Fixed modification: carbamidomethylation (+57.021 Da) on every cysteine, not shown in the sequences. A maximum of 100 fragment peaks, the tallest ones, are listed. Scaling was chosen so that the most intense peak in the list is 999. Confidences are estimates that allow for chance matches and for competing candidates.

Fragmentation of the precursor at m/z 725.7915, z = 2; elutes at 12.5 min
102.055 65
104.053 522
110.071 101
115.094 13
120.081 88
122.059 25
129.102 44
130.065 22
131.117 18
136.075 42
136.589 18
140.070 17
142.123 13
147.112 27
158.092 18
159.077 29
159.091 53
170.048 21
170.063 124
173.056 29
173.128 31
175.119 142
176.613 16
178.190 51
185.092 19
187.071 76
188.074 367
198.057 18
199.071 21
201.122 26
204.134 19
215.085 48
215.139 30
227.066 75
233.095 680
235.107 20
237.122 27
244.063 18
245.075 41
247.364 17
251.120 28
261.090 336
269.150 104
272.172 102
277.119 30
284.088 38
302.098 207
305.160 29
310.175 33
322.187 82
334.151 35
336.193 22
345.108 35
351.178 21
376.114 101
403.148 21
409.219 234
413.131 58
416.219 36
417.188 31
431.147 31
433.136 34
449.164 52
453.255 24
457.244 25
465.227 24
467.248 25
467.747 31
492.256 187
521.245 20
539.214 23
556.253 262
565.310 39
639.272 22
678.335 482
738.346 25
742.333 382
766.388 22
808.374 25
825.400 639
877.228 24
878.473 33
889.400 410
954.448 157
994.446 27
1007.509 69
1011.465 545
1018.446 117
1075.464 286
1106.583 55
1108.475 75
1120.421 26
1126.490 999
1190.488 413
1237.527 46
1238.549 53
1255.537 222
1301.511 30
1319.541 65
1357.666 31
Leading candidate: MEDGEFWM[Oxidation]SFR
ID confidence: 99%
PTMs: oxidation on M8; Theoretical neutral mass: 1449.5693 Da; Backbone bonds with an ion: 10 of 10; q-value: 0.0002
Annotated peaks: {"175.119": "y1 +R", "322.187": "y2 +F", "409.219": "y3 +S", "556.253": "y4 +M[Oxidation]", "742.333": "y5 +W", "889.400": "y6 +F", "1018.446": "y7 +E", "1075.464": "y8 +G", "1190.488": "y9 +D", "1319.541": "y10 +E", "261.090": "b2 +ME", "376.114": "b3 +D", "433.136": "b4 +G", "158.092": "y1-NH3", "305.160": "y2-NH3", "492.256": "y4-CH4SO", "678.335": "y5-CH4SO", "825.400": "y6-CH4SO", "954.448": "y7-CH4SO", "1011.465": "y8-CH4SO", "1126.490": "y9-CH4SO", "1255.537": "y10-CH4SO", "1301.511": "y10-H2O", "233.095": "a2", "159.077": "GE-CO internal", "173.056": "DG internal", "187.071": "GE internal", "227.066": "ED-H2O internal", "235.107": "SF internal", "245.075": "ED internal", "277.119": "EF internal", "284.088": "EDG-H2O internal", "302.098": "EDG internal", "449.164": "DGEF internal", "102.055": "imm E", "104.053": "imm M", "120.081": "imm F", "159.091": "imm W"}

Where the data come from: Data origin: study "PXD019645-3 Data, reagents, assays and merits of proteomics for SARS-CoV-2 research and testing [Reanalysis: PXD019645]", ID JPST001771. Experimental condition: material: cells. The peptides result from digestion with trypsin. Acquired on Orbitrap Fusion Lumos.